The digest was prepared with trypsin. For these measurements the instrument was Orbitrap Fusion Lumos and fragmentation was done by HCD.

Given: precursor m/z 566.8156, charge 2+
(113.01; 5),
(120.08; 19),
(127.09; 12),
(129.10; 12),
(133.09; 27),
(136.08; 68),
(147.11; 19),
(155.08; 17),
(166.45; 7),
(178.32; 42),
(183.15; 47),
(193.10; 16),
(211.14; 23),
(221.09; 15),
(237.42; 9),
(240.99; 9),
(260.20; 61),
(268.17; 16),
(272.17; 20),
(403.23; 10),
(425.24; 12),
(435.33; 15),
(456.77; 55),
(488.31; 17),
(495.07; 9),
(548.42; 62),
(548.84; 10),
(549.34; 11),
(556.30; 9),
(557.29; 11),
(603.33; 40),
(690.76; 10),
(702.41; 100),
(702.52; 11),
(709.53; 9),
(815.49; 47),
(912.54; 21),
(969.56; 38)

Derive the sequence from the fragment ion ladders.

The precursor m/z of 566.8156 at charge 2+ translates to a neutral mass of 1131.617 Da.

y series from the C-terminal end, starting value H2O + H+ (19.018):
y1 147.11: +128.09 = K
y2 260.20: +113.09 = L/I
y4 488.31: +228.11 = a gap that may be D + L/I, or E + V, or M + P (this step gives no order)
y5 603.33: +115.02 = D
y6 702.41: +99.08 = V
y7 815.49: +113.08 = L/I
y8 912.54: +97.05 = P
y9 969.56: +57.02 = G
From the last y ion up to MH+: 163.06 = Y

From these steps alone: YGPLVD<228.11>LK. Mass does not tell L from I, so L stands for either.

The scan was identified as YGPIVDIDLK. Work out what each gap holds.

228.11 Da is ID, whose residues add up to 228.111.
Total: 1131.618 Da calculated, 1131.617 Da from the precursor.

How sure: near certain, 99%
Fragment annotation:
147.11 y1
260.20 y2
488.31 y4
603.33 y5
702.41 y6
815.49 y7
912.54 y8
456.77 y8++
969.56 y9
221.09 b2
129.10 y1-H2O
193.10 a2
127.09 int. GP-CO
155.08 int. GP
183.15 int. PI-CO
211.14 int. PI
268.17 int. GPI
425.24 int. PIVD
136.08 Imm-Y